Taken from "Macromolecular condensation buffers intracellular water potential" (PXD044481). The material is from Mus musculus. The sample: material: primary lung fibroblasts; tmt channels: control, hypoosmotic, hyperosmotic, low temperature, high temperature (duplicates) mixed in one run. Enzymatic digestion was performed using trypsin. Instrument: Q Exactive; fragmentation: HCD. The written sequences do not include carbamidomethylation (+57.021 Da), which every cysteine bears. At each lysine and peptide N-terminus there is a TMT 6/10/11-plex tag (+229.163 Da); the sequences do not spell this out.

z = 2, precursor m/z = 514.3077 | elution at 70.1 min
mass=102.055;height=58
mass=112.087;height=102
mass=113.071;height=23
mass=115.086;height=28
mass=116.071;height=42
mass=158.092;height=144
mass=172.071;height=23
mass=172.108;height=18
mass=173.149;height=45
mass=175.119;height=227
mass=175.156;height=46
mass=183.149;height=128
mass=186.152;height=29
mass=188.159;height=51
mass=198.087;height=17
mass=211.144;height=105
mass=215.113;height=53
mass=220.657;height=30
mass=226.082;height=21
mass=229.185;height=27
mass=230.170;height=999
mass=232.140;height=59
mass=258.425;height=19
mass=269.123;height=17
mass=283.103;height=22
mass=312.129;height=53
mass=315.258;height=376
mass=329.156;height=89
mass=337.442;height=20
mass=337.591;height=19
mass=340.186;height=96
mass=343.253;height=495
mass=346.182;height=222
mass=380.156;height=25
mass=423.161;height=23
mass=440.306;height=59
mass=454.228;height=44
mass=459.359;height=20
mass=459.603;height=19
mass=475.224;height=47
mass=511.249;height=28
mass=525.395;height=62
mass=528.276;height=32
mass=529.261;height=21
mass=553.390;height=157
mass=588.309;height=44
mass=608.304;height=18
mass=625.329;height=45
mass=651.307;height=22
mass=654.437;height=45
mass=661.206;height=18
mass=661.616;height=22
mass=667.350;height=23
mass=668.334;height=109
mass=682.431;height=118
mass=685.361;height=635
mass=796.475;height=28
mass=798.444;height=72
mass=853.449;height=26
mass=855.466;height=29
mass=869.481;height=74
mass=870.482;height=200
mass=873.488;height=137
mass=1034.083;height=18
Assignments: 175.119 is y(1) | 232.140 is y(2) | 346.182 is y(3) | 475.224 is y(4) | 588.309 is y(5) | 685.361 is y(6) | 343.253 is b(1) | 440.306 is b(2) | 553.390 is b(3) | 682.431 is b(4) | 796.475 is b(5) | 158.092 is y(1)-NH3 | 215.113 is y(2)-NH3 | 329.156 is y(3)-NH3 | 667.350 is y(6)-H2O | 668.334 is y(6)-NH3 | 315.258 is a(1) | 525.395 is a(3) | 654.437 is a(4) | 172.071 is int(NG) | 183.149 is int(PL-CO) | 211.144 is int(PL) | 340.186 is int(PLE) | 454.228 is int(PLEN) | 511.249 is int(PLENG) | 102.055 is E immonium | 112.087 is R-NH3 immonium | 230.170 is cleaved tag
Best match: LPLENGR
Probability: 0.99
Alternative assignments: -
Mods: only the fixed ones | Molecular formula: C42[13C]4H79N12[15N]O13 | Calculated monoisotopic mass: 1026.6025 Da | Explained intensity: 77% | Backbone bonds with an ion: 6 of 6 | Measured neutral mass: 1026.601 Da